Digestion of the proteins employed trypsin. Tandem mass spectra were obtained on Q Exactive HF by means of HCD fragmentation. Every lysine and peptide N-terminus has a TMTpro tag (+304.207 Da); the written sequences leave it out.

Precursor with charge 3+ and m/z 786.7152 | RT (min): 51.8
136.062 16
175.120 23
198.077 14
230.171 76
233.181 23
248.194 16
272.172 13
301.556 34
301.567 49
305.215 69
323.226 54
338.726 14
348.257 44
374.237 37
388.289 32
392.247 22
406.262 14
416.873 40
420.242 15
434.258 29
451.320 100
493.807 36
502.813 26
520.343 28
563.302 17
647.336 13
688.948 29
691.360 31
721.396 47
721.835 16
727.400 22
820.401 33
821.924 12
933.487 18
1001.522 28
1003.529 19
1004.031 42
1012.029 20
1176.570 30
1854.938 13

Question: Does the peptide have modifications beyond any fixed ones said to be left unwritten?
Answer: Yes, namely phosphorylation on S10 and phosphorylation on S12.

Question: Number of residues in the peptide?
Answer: A total of 13 residues.

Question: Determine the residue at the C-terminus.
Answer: K, lysine.

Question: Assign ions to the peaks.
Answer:
  451.320 y1 +K
  434.258 b1 +E
  563.302 b2 +E
  691.360 b3 +Q
  820.401 b4 +E
  933.487 b5 +L
  1176.570 b7 +QD
  520.343 y2-H3PO4
  338.726 y3-H3PO4++
  821.924 b11-H3PO4++
  406.262 a1
  305.215 intact tag

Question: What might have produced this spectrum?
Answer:
* EEQELQDIQS[Phospho]RS[Phospho]K - almost certain

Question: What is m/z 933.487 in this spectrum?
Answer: m/z 933.487 is identified as b5, representing the first 5 residues (EEQEL), charge 1+.

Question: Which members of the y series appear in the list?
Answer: y1.